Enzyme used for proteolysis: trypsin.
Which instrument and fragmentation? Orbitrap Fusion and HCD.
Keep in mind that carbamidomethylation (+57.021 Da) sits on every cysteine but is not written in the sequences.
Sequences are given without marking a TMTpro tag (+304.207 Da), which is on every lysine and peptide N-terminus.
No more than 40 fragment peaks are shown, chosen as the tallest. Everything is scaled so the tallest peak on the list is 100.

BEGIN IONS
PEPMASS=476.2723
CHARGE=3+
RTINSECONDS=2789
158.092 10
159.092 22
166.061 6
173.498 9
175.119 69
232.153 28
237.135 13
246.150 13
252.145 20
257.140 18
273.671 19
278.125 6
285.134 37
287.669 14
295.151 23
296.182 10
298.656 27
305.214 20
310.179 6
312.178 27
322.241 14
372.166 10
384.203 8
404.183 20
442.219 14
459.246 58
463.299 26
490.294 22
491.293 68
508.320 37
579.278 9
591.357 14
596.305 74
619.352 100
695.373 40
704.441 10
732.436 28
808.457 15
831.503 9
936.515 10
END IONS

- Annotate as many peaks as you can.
  175.12 [y1] | 312.18 [y2] | 459.25 [y3] | 596.31 [y4] | 298.66 [y4^2] | 695.37 [y5] | 808.46 [y6] | 936.52 [y7] | 491.29 [b1] | 619.35 [b2] | 732.44 [b3] | 831.50 [b4] | 158.09 [y1-NH3] | 295.15 [y2-NH3] | 442.22 [y3-NH3] | 579.28 [y4-NH3] | 463.30 [a1] | 591.36 [a2] | 704.44 [a3] | 237.14 [int. VH] | 257.14 [int. HF-CO] | 285.13 [int. HF] | 384.20 [int. VHF] | 159.09 [imm W] | 305.21 [tag ion]

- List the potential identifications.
  * WQIVHFHR (0.99)

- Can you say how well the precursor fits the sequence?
  Error in ppm: -0.2 (calculated m/z 476.2724).

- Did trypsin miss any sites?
  Missed sites: 0.